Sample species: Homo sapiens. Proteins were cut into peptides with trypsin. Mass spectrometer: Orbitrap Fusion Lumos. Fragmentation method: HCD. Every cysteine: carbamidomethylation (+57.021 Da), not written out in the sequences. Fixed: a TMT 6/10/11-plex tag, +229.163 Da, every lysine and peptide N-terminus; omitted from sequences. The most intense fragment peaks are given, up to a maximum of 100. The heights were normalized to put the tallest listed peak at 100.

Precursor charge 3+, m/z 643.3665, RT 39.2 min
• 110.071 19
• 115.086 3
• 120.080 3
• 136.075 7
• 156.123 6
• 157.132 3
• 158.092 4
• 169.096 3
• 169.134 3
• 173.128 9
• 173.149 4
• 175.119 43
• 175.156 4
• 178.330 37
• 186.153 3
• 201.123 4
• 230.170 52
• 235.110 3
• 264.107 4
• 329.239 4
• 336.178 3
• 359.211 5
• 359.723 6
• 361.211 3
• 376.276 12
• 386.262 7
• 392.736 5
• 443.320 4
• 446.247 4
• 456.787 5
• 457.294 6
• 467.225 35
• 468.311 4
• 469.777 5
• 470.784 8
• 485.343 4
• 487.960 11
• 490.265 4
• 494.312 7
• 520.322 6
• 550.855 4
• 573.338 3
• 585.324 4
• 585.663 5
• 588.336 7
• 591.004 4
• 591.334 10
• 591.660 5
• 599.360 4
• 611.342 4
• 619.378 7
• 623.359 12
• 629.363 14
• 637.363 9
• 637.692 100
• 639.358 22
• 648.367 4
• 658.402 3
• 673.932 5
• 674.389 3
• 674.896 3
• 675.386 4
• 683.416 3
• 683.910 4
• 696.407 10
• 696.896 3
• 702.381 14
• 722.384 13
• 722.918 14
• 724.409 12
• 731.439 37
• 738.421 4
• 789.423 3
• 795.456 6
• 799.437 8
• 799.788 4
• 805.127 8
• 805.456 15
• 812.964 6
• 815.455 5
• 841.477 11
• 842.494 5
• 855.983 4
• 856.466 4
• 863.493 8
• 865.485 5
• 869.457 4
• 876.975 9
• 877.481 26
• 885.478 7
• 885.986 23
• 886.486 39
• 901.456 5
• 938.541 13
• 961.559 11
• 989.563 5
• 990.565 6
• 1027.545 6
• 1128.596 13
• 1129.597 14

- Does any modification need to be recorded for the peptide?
  Modifications to report: none.

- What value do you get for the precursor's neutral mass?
  By the relation M = (m/z − 1.00728) × 3, M is 1927.078 Da.

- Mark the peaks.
  175.12 = y1 +R; 467.23 = y3 +YE; 722.38 = y9^2; 329.24 = b1 +V; 485.34 = b2 +R; 989.56 = b6; 673.93 = b7^2 +K; 731.44 = b8^2 +D; 812.96 = b9^2 +Y; 877.48 = b10^2 +E; 158.09 = y1-NH3; 468.31 = b2-NH3; 696.41 = b4-NH3; 722.92 = b8-NH3^2; 637.36 = precursor-H2O^3; 637.69 = precursor-NH3^3; 136.08 = immonium Y; 230.17 = tag ion; 990.57 = b6 isotope

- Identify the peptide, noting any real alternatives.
  VRPMYLKDYER, highly likely, 90%

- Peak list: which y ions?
  y1, y3 and y9.

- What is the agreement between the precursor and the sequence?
  By calculation the m/z is 643.3658, which means an error of +1.1 ppm.

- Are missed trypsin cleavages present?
  1, on the C-terminal side of K7.